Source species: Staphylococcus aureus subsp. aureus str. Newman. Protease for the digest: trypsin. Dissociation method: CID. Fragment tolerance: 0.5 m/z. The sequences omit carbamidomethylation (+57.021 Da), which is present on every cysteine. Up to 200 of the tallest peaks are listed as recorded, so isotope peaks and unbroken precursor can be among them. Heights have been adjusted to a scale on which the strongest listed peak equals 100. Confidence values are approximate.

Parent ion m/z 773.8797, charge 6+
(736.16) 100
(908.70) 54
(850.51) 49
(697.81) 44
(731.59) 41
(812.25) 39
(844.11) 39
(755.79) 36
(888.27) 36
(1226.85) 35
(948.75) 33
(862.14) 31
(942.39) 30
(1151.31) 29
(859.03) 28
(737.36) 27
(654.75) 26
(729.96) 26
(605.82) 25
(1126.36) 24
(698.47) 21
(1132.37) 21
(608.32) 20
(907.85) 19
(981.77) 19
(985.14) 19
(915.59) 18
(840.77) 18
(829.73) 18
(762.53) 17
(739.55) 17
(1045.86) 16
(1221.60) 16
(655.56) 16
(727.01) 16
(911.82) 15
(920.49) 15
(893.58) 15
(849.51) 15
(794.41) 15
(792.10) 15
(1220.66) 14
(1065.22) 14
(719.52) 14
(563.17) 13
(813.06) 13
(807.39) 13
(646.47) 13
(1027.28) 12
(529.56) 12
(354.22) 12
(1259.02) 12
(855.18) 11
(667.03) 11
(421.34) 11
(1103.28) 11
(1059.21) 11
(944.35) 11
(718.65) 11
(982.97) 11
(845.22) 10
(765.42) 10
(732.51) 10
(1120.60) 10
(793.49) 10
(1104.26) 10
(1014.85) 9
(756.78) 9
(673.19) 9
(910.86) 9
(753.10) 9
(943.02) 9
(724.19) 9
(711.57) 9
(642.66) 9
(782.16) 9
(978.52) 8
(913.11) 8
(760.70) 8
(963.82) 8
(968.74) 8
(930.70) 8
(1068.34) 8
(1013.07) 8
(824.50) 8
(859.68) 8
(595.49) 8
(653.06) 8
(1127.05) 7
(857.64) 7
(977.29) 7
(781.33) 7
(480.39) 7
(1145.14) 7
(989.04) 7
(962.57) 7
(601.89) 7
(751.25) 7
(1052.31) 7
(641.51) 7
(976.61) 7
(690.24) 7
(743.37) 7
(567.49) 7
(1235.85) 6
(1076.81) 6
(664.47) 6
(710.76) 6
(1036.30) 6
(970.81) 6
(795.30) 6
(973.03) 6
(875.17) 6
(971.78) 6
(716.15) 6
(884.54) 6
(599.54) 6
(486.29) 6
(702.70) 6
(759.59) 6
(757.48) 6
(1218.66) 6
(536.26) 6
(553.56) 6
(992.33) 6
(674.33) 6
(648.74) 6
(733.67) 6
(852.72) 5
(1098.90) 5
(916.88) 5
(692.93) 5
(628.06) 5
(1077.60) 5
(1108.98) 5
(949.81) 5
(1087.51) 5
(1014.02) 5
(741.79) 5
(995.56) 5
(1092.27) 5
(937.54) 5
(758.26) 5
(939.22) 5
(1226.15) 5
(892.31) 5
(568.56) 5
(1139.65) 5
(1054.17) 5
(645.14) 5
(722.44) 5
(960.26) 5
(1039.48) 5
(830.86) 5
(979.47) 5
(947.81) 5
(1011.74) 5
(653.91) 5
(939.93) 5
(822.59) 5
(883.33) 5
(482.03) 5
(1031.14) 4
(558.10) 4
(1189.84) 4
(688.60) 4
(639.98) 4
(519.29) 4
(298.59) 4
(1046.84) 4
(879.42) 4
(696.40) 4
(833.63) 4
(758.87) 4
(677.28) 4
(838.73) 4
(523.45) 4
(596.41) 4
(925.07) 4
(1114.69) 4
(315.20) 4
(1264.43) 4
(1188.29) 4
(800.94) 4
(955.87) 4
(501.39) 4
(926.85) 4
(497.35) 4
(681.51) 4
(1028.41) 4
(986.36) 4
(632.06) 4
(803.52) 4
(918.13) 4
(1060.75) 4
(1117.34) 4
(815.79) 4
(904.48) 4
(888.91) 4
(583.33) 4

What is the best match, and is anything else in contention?
AKELKEEHGYFEPQQFENPANPEVHELTTGPELLQQFEGK - near certain

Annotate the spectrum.
608.32,y5
667.03,b11^2+
731.59,b12^2+
736.16,y6
737.36,y6 isotope
812.25,y22^3+
844.11,b14^2+
849.51,y7
850.51,y23^3+
862.14,b22^3+
962.57,y8
1103.28,b18^2+ or y29^3+

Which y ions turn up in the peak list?
y5, y6, y7, y8, y22 and y23.